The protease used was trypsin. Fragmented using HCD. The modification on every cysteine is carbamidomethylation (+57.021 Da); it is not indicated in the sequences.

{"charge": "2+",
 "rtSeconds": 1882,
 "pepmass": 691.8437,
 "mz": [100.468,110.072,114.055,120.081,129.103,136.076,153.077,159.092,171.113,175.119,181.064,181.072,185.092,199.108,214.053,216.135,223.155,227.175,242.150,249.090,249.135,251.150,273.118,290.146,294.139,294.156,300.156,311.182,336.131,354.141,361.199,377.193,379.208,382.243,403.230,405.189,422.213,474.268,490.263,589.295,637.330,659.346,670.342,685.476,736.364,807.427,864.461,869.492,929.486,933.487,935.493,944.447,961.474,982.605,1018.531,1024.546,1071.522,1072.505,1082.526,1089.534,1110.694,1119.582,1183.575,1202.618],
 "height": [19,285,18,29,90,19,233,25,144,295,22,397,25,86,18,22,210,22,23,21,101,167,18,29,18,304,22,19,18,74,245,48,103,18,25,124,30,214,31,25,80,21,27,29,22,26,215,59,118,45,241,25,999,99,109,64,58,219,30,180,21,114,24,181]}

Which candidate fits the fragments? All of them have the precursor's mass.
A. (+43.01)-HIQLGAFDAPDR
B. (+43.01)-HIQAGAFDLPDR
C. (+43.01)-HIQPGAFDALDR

C, namely (+43.01)-HIQPGAFDALDR. b and y ions with a match: 8 for A, 8 for B and 12 for C.

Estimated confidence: 90%
Peak identities:
| m/z | ion |
|---|---|
| 110.07 | H immonium |
| 120.08 | F immonium |
| 153.08 | a1 |
| 175.12 | y1 |
| 181.07 | b1 |
| 242.15 | IQ internal |
| 273.12 | y2-NH3 |
| 290.15 | y2 |
| 294.16 | b2 |
| 300.16 | DAL internal |
| 403.23 | y3 |
| 405.19 | b3-NH3 |
| 422.21 | b3 |
| 474.27 | y4 |
| 589.30 | y5 |
| 736.36 | y6 |
| 944.45 | y9-NH3 |
| 961.47 | y9 |
| 1071.52 | y10-H2O |
| 1072.51 | y10-NH3 |
| 1089.53 | y10 |
| 1202.62 | y11 |